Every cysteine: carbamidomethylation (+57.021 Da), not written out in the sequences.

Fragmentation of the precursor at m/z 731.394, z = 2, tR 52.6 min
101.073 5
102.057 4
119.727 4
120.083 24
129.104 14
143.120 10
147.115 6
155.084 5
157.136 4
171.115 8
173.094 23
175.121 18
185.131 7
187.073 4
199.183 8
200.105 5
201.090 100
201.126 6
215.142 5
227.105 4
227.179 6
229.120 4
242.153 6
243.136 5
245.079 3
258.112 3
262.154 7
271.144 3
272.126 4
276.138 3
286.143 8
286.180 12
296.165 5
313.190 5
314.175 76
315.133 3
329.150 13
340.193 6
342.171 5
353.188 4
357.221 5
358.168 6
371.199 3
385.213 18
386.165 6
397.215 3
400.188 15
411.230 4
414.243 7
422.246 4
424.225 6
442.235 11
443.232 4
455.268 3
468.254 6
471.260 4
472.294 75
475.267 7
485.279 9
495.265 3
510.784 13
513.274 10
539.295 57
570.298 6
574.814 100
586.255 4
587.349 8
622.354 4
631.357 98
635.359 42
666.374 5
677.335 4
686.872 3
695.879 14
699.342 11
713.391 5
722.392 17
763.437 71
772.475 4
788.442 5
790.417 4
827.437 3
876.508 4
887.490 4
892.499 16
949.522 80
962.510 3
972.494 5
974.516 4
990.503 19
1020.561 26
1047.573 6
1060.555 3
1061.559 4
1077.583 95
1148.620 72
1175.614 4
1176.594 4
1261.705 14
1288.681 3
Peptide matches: {"AEIAGAGEKYPLSR": 0.99}
PTMs: none
Chemical formula: C64H104N18O21
Share of listed intensity explained: 78%
Bond coverage: 12 of 13
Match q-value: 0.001
Source protein: Aldehyde-alcohol dehydrogenase (adhE, A0AAW9JXB7)
Peptide ends: one end was not made by the enzyme
Stretches of unproven order: P11-L12
Peak labels: 175.121 = y(1), 262.154 = y(2), 472.294 = y(4), 635.359 = y(5), 892.499 = y(7), 949.522 = y(8), 475.267 = y(8)(2+), 1020.561 = y(9), 510.784 = y(9)(2+), 1077.583 = y(10), 539.295 = y(10)(2+), 1148.620 = y(11), 574.814 = y(11)(2+), 1261.705 = y(12), 631.357 = y(12)(2+), 695.879 = y(13)(2+), 201.090 = b(2), 314.175 = b(3), 385.213 = b(4), 442.235 = b(5), 513.274 = b(6), 570.298 = b(7), 699.342 = b(8), 827.437 = b(9), 990.503 = b(10), 455.268 = y(4)-17, 1060.555 = y(10)-17, 622.354 = y(12)-18(2+), 686.872 = y(13)-18(2+), 296.165 = b(3)-18, 424.225 = b(5)-18, 495.265 = b(6)-18, 972.494 = b(10)-18, 173.094 = a(2), 286.180 = a(3), 357.221 = a(4), 414.243 = a(5), 485.279 = a(6), 962.510 = a(10), 722.392 = precursor-18(2+), 157.136 = int. IA-28, 185.131 = int. IA, 187.073 = int. GE, 200.105 = int. AGA, 201.126 = int. LS, 215.142 = int. EI-28, 242.153 = int. IAG, 243.136 = int. EI, 258.112 = int. AGE, 313.190 = int. IAGA, 315.133 = int. GAGE, 371.199 = int. EIAG, 102.057 = Imm-E, 1061.559 = y(10)-17 iso1

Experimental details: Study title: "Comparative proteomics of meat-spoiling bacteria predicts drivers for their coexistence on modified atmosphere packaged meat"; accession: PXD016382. Conditions of this sample: material: bacterial cells; medium: meat simulation medium; time: exponential growth phase. Peptides were generated by digestion with trypsin. Instrument: Q Exactive HF-X; fragmentation: HCD.